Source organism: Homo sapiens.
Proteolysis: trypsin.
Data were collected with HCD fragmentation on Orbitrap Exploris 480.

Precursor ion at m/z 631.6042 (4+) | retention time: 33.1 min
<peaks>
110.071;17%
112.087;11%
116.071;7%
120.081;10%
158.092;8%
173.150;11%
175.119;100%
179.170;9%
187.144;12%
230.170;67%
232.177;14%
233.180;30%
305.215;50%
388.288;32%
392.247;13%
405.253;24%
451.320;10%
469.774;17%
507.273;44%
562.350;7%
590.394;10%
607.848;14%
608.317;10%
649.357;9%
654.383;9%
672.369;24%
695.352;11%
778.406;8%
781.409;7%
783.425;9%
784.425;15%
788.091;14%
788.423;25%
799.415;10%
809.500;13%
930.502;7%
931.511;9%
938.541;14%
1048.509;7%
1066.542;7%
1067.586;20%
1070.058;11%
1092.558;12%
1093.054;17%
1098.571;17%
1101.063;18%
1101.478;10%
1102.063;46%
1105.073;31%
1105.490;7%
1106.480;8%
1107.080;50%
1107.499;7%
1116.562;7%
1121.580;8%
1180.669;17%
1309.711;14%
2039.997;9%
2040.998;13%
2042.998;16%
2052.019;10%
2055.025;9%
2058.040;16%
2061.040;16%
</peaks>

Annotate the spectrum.
175.119,y1
809.500,y4
405.253,y4(2+)
938.541,y5
469.774,y5(2+)
1067.586,y6
1180.669,y7
1309.711,y8
392.247,b1
507.273,b2
608.317,b3
695.352,b4
607.848,b6(2+)
672.369,b7(2+)
158.092,y1-NH3
590.394,y2-NH3
784.425,b9-H2O(2+)
112.087,R-NH3 immonium
305.215,cleaved tag

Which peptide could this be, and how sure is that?
[TMTpro]-SDTSSK[TMTpro]EIEEAMK[TMTpro]R [99%]

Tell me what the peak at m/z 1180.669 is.
Assignment for m/z 1180.669: y7, i.e. the last 7 residues (IEEAMKR), charge 1+.

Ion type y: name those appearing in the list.
y1, y4, y5, y6, y7 and y8.

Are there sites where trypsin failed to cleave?
Yes; the enzyme missed 2, after K6 and K13.

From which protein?
Serine/arginine-rich splicing factor 11 (SRSF11, Q05519), residues 212 to 225.